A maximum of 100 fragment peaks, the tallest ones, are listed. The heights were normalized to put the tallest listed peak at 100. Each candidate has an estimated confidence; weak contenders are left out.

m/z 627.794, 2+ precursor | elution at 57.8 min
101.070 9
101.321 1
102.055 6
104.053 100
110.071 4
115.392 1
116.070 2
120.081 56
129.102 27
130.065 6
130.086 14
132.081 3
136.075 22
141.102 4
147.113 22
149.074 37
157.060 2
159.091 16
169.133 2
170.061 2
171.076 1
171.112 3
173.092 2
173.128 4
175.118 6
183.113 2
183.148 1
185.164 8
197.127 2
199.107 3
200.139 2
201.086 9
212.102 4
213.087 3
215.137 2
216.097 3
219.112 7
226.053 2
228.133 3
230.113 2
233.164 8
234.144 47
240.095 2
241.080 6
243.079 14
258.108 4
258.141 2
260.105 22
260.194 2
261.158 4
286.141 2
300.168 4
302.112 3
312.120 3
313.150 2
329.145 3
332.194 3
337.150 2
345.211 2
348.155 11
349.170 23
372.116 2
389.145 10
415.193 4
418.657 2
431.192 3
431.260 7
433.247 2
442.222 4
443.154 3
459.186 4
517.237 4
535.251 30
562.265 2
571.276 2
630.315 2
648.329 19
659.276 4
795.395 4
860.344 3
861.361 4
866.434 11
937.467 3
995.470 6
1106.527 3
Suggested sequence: MQEAFLWDSK
Confidence in the match: near certain
Other contenders: nothing close
Mods: none
Elemental formula: C57H83N13O17S
Explained intensity: 73%
Source protein: D-alanine--D-alanine ligase (ddl, A0AA87NQE6)
Location: 209-218
Order not fixed by the main ion series: none
Matched peaks:
101.070: Imm-Q
102.055: Imm-E
104.053: Imm-M
120.081: Imm-F
129.102: y1-H2O
130.086: y1-NH3
147.113: y1
159.091: Imm-W
173.092: EA-CO internal
201.086: EA internal
219.112: AF internal
230.113: QE-CO internal
233.164: FL-CO internal
234.144: y2
240.095: QE-H2O internal
243.079: b2-NH3
258.108: QE internal
260.105: b2
261.158: FL internal
300.168: LW internal
302.112: WD internal
329.145: QEA internal
332.194: AFL internal
348.155: EAF internal
349.170: y3
372.116: b3-NH3
389.145: b3
415.193: LWD internal
443.154: b4-NH3
517.237: y4-H2O
535.251: y4
562.265: y9++
630.315: y5-H2O
648.329: y5
795.395: y6
866.434: y7
995.470: y8
1106.527: y9-NH3

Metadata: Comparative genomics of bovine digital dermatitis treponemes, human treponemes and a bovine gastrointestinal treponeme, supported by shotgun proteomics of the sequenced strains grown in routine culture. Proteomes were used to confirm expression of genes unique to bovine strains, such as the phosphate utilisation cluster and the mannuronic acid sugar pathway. Recorded for this sample: material: cell pellet. enzyme=trypsin. The measurements were made on Q Exactive.